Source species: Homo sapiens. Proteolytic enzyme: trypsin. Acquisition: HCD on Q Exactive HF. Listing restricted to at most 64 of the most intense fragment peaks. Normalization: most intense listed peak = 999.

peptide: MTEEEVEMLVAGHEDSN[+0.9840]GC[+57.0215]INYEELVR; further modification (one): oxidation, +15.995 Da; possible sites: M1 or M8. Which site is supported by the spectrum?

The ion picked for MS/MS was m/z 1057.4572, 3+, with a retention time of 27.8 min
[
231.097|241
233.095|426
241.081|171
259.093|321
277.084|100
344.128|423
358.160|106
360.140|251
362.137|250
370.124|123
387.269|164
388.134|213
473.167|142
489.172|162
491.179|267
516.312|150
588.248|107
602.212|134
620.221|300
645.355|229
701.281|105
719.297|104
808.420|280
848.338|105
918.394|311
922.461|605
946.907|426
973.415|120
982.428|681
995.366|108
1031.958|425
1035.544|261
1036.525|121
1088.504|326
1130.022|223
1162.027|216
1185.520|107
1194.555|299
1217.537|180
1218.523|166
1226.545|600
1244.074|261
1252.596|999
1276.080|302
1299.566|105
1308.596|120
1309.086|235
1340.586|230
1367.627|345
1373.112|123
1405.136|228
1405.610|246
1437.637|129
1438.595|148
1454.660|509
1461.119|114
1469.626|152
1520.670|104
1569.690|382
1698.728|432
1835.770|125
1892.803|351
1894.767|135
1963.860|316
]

The observation of b2 at 233.095, y21^2+ at 1226.545 and y22^2+ at 1276.080 is consistent with M8 and inconsistent with M1. The location is M8: MTEEEVEM[+15.9949]LVAGHEDSN[+0.9840]GC[+57.0215]INYEELVR.

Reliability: 0.99
Explained peaks:
ion	m/z
y3	387.27
y4	516.31
y5	645.36
y6	808.42
y7	922.46
y8	1035.54
y10	1252.60
y11	1367.63
y12	1454.66
y13	1569.69
y14	1698.73
y15	1835.77
y15^2+	918.39
y16	1892.80
y16^2+	946.91
y17	1963.86
y17^2+	982.43
y18^2+	1031.96
y19^2+	1088.50
y20^2+	1162.03
y21^2+	1226.55
y22^2+	1276.08
y23^2+	1340.59
y24^2+	1405.14
y25^2+	1469.63
b2	233.10
b3	362.14
b4	491.18
b5	620.22
b6	719.30
b7	848.34
b8	995.37
y12-17	1437.64
y17-18^2+	973.42
y20-64^2+	1130.02
y21-18^2+	1217.54
y22-64^2+	1244.07
y23-64^2+	1308.60
y24-64^2+	1373.11
y25-17^2+	1461.12
b3-18	344.13
b4-18	473.17
b5-18	602.21
b6-18	701.28
TE internal	231.10
EE-18 internal	241.08
EE internal	259.09
EM[+15.9949] internal	277.08
EEV internal	358.16
TEE internal	360.14
EEE-18 internal	370.12
EEE internal	388.13
y23-64^2+ 13C	1309.09